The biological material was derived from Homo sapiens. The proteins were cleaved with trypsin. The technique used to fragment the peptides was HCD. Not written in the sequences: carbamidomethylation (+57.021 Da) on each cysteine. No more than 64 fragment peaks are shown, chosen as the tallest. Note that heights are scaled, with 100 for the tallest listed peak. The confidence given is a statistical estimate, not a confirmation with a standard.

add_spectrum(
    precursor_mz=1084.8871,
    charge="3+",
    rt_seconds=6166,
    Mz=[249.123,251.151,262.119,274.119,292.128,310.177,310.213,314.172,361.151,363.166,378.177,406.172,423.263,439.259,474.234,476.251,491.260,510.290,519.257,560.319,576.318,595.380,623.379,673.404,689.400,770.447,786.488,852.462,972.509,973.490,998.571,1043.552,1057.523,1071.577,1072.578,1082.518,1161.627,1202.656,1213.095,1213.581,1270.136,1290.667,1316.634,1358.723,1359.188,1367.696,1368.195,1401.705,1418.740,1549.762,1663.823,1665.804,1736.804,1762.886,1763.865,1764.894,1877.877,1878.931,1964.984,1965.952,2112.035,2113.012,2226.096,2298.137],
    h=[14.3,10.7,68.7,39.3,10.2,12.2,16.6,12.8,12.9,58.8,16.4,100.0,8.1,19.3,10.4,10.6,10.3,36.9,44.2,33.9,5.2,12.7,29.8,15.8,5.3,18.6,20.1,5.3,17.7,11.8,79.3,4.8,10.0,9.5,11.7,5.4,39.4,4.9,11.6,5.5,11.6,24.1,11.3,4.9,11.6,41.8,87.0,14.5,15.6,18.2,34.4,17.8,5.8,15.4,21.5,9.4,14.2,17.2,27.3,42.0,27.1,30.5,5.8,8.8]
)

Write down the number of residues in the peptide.
27 residues.

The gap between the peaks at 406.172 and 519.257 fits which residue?
The residue matching the gap of 113.085 is leucine or isoleucine (L/I), residue mass 113.084.

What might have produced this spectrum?
(carb)-TFNLPVLEALFSDVNMQEYPDLIHIYK
Confidence: firm
Alternatives: n/a

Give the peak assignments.
y2 310.177; y3 423.263; y4 560.319; y5 673.404; y6 786.488; y8 998.571; y9 1161.627; y10 1290.667; y11 1418.740; y12 1549.762; y13 1663.823; y14 1762.886; y17 2112.035; y20^2 1213.095; y23^2 1367.696; b2 292.128; b3 406.172; b4 519.257; y11-17 1401.705; y23-17^2 1359.188; b2-18 274.119; a3 378.177; a4 491.260; int(IH) 251.151; int(FN) 262.119; int(LPV) 310.213; int(LEA) 314.172; int(PVLE) 439.259; int(PVLEA) 510.290; int(PDLIH) 576.318; int(PVLEAL) 623.379; int(PDLIHI) 689.400; y23^2 isotope 1368.195